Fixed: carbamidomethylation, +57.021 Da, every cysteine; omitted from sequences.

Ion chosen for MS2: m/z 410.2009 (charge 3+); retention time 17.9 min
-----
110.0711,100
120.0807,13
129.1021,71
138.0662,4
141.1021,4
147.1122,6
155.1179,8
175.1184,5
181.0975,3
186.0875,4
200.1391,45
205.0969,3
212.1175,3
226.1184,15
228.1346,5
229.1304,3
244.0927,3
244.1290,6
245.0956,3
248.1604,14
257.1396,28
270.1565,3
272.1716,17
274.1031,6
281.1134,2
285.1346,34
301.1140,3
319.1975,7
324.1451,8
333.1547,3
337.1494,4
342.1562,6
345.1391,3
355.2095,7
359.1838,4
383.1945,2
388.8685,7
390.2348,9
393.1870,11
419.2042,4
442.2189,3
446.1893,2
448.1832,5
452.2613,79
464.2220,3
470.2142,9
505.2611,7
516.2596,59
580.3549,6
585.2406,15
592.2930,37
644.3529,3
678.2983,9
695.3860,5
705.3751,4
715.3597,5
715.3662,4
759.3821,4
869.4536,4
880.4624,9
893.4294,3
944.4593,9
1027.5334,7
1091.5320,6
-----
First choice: HFGQDKPM(+15.99)PR, 99%
Modifications: oxidation on M8; Theoretical neutral mass: 1227.5819 Da; Explained intensity: 61%; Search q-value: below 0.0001; Species: Homo sapiens; Residues whose order the peaks leave open: none
Marked peaks: 110.0711 immonium H, 120.0807 immonium F, 175.1184 y1, 186.0875 internal GQ, 205.0969 internal FG, 244.0927 internal QD, 244.1290 internal DK, 245.0956 internal PM(+15.99), 257.1396 a2, 272.1716 y2, 285.1346 b2, 301.1140 internal GQD, 324.1451 b3-H2O, 333.1547 internal FGQ, 342.1562 b3, 355.2095 y3-CH4SO, 388.8685 precursor-CH4SO^3+, 419.2042 y3, 442.2189 a4, 448.1832 internal FGQD, 452.2613 y4-CH4SO, 464.2220 y8-NH3^2+, 470.2142 b4, 516.2596 y4, 580.3549 y5-CH4SO, 585.2406 b5, 644.3529 y5, 695.3860 y6-CH4SO, 759.3821 y6, 880.4624 y8-CH4SO, 893.4294 b8-CH4SO, 944.4593 y8, 1027.5334 y9-CH4SO, 1091.5320 y9
Another precursor seems to contribute: NLSDAATK [z=2] - 147.1122 y1, 228.1346 b2, 248.1604 y2, 319.1975 y3, 390.2348 y4, 505.2611 y5, 592.2930 y6, 705.3751 y7

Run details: Origin (species): Homo sapiens. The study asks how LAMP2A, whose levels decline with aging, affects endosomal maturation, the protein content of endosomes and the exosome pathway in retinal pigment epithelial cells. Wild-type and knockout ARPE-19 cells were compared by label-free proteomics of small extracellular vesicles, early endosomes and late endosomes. The sample: strain: ARPE-19; material: late endosomes; genotype: wild type. The proteins were cleaved with trypsin. The experiment used Q Exactive HF as its mass spectrometer.